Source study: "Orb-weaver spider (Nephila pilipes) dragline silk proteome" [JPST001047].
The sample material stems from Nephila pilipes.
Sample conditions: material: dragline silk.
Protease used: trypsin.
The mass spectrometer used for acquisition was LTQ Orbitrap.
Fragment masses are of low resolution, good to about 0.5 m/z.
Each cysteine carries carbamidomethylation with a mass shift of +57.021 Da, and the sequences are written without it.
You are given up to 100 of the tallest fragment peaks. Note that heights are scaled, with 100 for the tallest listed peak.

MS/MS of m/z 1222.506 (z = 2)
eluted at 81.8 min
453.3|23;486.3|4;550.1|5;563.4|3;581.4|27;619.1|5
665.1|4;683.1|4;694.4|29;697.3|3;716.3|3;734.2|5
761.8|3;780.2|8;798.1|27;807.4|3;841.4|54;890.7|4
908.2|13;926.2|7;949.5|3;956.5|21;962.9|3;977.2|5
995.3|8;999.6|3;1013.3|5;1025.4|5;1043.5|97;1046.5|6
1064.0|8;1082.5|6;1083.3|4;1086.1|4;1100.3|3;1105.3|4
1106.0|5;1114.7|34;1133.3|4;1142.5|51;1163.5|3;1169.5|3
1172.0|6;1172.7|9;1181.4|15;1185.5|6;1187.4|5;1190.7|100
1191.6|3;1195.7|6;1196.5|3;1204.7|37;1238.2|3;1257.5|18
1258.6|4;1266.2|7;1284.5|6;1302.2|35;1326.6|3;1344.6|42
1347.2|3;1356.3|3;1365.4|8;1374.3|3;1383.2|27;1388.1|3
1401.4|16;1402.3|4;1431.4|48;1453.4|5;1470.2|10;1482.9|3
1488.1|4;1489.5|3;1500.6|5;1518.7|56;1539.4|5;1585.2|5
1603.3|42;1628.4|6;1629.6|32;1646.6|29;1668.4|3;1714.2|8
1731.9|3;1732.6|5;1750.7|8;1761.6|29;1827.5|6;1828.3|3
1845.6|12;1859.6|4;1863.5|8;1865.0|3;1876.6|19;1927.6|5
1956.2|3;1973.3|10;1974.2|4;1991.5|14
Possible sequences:
- TN[Deamidated]GFM[Oxidation]DDQSSSDVSDFLQFMR (prob. 0.95)
Mods: deamidation on N2 and oxidation on M5 | Molecular formula: C102H150N26O40S2 | Share of listed intensity explained: 65% | From protein: Uncharacterized protein (NPIL_72661, A0A8X6MMH5) | Position in protein: 856-876 | Neutral mass: 2442.997 Da
Peak annotations:
- y3, 453.3
- y4, 581.4
- y5, 694.4
- y6, 841.4
- y7, 956.5
- y8, 1043.5
- y9, 1142.5
- y10, 1257.5
- y11, 1344.6
- y12, 1431.4
- y12++, 716.3
- y13, 1518.7
- y14, 1646.6
- y15, 1761.6
- y16, 1876.6
- y18++, 1086.1
- y19++, 1114.7
- y20++, 1172.0
- b6, 683.1
- b7, 798.1
- b8, 926.2
- b9, 1013.3
- b10, 1100.3
- b11, 1187.4
- b12, 1302.2
- b13, 1401.4
- b15, 1603.3
- b16, 1750.7
- b17, 1863.5
- b18, 1991.5
- y8-H2O, 1025.4
- y11-H2O, 1326.6
- y13-H2O, 1500.6
- b5-H2O, 550.1
- b6-H2O, 665.1
- b7-H2O, 780.2
- b8-H2O, 908.2
- b9-H2O, 995.3
- b12-H2O, 1284.5
- b16-H2O, 1732.6
- b17-H2O, 1845.6
- y10 isotope, 1258.6
- b13 isotope, 1402.3